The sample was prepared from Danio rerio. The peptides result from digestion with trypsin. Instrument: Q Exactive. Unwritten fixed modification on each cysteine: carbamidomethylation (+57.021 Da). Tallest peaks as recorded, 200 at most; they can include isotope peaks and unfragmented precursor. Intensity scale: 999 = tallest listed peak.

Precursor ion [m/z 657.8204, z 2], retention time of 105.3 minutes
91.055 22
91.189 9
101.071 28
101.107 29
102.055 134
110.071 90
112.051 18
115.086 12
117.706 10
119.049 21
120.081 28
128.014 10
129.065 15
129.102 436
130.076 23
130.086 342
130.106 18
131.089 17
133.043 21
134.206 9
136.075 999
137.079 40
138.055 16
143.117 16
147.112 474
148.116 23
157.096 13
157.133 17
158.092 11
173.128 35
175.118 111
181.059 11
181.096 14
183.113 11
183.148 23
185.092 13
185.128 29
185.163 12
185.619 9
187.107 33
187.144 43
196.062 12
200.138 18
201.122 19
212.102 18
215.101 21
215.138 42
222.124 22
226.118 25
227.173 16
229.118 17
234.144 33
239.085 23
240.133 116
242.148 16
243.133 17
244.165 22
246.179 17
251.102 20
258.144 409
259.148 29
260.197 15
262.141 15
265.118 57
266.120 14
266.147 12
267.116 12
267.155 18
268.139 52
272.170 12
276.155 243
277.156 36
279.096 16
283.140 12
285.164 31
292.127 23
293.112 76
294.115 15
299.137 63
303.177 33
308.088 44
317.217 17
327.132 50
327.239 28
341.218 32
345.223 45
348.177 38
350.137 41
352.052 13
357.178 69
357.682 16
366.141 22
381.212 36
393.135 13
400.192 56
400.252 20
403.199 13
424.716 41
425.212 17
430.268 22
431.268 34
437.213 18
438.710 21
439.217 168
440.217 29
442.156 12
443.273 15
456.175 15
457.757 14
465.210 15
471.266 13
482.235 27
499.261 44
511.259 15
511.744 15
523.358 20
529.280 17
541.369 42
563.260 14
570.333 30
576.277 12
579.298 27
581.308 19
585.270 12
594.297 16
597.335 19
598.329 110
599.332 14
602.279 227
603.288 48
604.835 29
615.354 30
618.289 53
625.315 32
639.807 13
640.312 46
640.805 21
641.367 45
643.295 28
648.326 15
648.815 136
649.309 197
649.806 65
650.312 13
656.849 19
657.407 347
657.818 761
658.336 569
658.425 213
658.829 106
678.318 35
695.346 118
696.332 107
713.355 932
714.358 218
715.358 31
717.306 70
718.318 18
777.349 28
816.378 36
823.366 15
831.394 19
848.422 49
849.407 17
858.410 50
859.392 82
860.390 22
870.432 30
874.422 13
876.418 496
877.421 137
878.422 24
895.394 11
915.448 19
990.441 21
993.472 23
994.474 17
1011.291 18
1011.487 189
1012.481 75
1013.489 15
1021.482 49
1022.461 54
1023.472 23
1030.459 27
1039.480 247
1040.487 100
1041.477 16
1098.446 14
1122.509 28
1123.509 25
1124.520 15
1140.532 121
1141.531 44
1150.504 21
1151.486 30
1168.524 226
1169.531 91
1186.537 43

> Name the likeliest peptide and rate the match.
1. QRDVVDYYEK [99%]

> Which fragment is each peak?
[(101.071, "a1"), (101.107, "immonium K"), (102.055, "immonium E"), (129.102, "y1-H2O"), (130.086, "y1-NH3"), (130.106, "y1-H2O iso1"), (131.089, "y1-NH3 iso1"), (136.075, "immonium Y"), (137.079, "immonium Y iso1"), (147.112, "y1"), (148.116, "y1 iso1"), (187.107, "int DV-CO"), (215.101, "int DV"), (251.102, "int DY-CO"), (258.144, "y2-H2O"), (259.148, "y2-H2O iso1"), (265.118, "int YE-CO"), (266.120, "int YE-CO iso1"), (267.155, "b2-H2O"), (268.139, "b2-NH3"), (276.155, "y2"), (277.156, "y2 iso1"), (279.096, "int DY"), (285.164, "b2"), (293.112, "int YE"), (294.115, "int YE iso1"), (299.137, "int YY-CO"), (327.132, "int YY"), (348.177, "b6-H2O++"), (357.178, "b6++"), (357.682, "b6++ iso1"), (400.192, "b3"), (438.710, "b7++"), (439.217, "y3"), (440.217, "y3 iso1"), (456.175, "int YYE"), (471.266, "a4"), (482.235, "b4-NH3"), (499.261, "b4"), (570.333, "a5"), (581.308, "b5-NH3"), (585.270, "y9-NH3++"), (598.329, "b5"), (599.332, "b5 iso1"), (602.279, "y4"), (603.288, "y4 iso1"), (648.815, "parent-H2O++"), (649.309, "parent-NH3++"), (649.806, "parent-NH3++ iso1"), (650.312, "parent-NH3++ iso2"), (657.818, "parent++"), (695.346, "b6-H2O"), (696.332, "b6-NH3"), (713.355, "b6"), (714.358, "b6 iso1"), (715.358, "b6 iso2"), (717.306, "y5"), (816.378, "y6"), (848.422, "a7"), (858.410, "b7-H2O"), (859.392, "b7-NH3"), (860.390, "b7-NH3 iso1"), (876.418, "b7"), (877.421, "b7 iso1"), (878.422, "b7 iso2"), (915.448, "y7"), (1011.487, "a8"), (1012.481, "a8 iso1"), (1013.489, "a8 iso2"), (1022.461, "b8-NH3"), (1023.472, "b8-NH3 iso1"), (1039.480, "b8"), (1040.487, "b8 iso1"), (1140.532, "a9"), (1141.531, "a9 iso1"), (1150.504, "b9-H2O"), (1151.486, "b9-NH3"), (1168.524, "b9"), (1169.531, "b9 iso1")]